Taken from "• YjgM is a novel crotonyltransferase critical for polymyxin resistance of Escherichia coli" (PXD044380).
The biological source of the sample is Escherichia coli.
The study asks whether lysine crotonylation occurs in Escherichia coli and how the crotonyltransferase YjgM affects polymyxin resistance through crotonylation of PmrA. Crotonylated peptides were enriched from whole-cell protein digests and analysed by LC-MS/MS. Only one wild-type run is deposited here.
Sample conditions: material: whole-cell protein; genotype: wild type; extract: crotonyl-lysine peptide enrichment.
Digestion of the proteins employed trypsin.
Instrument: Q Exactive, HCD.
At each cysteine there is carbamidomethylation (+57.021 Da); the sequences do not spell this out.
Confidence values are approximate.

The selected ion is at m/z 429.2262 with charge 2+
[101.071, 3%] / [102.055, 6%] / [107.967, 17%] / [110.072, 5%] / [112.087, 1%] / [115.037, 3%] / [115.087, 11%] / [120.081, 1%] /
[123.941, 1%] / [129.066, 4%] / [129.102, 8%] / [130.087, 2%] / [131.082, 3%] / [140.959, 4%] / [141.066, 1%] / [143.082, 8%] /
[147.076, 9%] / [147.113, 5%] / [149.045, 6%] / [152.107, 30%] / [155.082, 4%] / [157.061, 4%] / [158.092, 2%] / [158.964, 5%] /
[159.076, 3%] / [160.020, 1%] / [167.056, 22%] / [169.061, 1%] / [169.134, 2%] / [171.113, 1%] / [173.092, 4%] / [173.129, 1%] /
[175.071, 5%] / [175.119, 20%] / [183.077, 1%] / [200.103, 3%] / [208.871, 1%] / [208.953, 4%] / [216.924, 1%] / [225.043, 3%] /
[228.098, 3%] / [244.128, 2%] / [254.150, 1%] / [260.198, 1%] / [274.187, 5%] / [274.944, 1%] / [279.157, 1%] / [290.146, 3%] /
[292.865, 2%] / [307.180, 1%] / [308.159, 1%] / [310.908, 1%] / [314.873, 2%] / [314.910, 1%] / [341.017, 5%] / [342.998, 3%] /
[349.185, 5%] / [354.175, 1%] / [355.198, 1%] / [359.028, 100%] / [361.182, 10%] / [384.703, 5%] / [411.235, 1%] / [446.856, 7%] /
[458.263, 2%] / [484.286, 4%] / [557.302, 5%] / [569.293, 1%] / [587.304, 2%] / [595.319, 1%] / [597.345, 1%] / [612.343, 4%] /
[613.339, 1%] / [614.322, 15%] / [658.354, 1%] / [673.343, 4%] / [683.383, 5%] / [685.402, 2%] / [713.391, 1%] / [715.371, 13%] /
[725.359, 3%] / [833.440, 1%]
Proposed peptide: AATGK[Crotonyl]ADR (probable)
Matched intensity: 23% | Bonds covered: 6 of 7
Explained peaks:
* 175.119 = y1
* 290.146 = y2
* 361.182 = y3
* 557.302 = y4
* 279.157 = y4^2+
* 614.322 = y5
* 715.371 = y6
* 143.082 = b2
* 244.128 = b3
* 158.092 = y1-NH3
* 349.185 = y6-H2O^2+
* 384.703 = y7-H2O^2+
* 115.087 = a2
* 355.198 = internal-TGK[Crotonyl]
* 112.087 = imm(R-NH3)